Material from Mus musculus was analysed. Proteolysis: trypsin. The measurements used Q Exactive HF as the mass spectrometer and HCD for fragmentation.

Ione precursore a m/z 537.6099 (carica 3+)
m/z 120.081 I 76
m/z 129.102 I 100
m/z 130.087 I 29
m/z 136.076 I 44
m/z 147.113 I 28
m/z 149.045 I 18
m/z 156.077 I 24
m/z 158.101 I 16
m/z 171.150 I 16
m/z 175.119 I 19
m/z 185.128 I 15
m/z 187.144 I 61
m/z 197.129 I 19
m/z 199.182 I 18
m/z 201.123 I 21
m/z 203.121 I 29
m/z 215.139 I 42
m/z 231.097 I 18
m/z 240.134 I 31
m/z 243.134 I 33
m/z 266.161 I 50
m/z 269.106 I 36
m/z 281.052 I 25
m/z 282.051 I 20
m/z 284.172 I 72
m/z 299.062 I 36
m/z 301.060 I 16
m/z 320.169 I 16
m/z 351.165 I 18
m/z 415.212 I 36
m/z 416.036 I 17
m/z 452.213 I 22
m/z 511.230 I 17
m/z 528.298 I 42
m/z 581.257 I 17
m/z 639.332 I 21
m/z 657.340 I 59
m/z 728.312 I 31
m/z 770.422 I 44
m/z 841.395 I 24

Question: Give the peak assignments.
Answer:
y_1-H2O: 129.10
y_1-NH3: 130.09
y_1: 147.11
b_2: 240.13
y_2-H2O: 266.16
y_2: 284.17
y_5-H2O 2+: 320.17
y_3: 415.21
b_4-H2O: 452.21
internal-EIMH: 511.23
y_4: 528.30
b_5-H2O: 581.26
y_5-H2O: 639.33
y_5: 657.34
b_6: 728.31
y_6: 770.42
b_7: 841.40

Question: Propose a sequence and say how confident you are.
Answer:
  [Gln->pyro-Glu]-QKTEEELLEIMHK	99%

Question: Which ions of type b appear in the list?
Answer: b2, b6 and b7.